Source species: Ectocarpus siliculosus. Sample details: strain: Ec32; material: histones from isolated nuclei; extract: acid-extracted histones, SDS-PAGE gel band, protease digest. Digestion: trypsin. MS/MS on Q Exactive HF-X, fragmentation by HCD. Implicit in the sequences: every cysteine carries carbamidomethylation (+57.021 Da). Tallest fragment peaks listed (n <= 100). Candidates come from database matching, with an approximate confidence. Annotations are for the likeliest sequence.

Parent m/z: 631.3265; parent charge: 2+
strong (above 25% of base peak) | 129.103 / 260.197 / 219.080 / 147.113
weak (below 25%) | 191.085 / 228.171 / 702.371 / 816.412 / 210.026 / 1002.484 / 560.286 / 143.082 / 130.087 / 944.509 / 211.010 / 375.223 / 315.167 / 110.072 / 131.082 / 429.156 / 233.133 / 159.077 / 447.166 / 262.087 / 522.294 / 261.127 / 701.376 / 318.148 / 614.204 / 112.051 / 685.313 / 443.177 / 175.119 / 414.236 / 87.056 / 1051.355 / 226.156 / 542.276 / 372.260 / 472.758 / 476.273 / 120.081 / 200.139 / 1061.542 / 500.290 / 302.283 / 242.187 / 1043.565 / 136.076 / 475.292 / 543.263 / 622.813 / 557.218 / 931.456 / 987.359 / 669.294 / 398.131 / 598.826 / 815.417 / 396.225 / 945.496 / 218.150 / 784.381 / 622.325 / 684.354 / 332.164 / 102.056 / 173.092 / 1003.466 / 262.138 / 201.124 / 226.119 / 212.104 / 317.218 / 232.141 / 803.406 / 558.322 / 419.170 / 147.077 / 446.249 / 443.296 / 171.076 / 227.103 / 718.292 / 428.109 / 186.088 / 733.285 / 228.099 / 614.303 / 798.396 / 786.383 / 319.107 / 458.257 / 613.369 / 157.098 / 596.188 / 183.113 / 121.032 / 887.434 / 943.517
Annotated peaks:
imm N 87.06
imm E 102.06
y1-H2O 129.10
y1-NH3 130.09
y1 147.11
a2 191.09
b2 219.08
y2-H2O 242.19
y2 260.20
b3 318.15
y3 375.22
internal PETN(deam) 443.18
b4 446.25
y4-H2O 458.26
y8++ 472.76
y4 476.27
y9++ 522.29
b5-H2O 542.28
b5-NH3 543.26
b5 560.29
prec-H2O++ 622.33
prec-NH3++ 622.81
y6-H2O 684.35
y6 702.37
b7 786.38
y7-H2O 798.40
y7 816.41
b8 887.43
y8 944.51
y9 1043.57
Rank 1: SMVKNPETN(deam)LK (0.99)
Elemental formula: C53H92N14O19S
Calculated mass: 1260.6384 Da
Precursor mass error: +0.0 ppm
Share of listed intensity explained: 53%
Cleavages seen: 8 of 10
Species: Ectocarpus siliculosus
Residues whose order the peaks leave open: S1-M2, P6-E7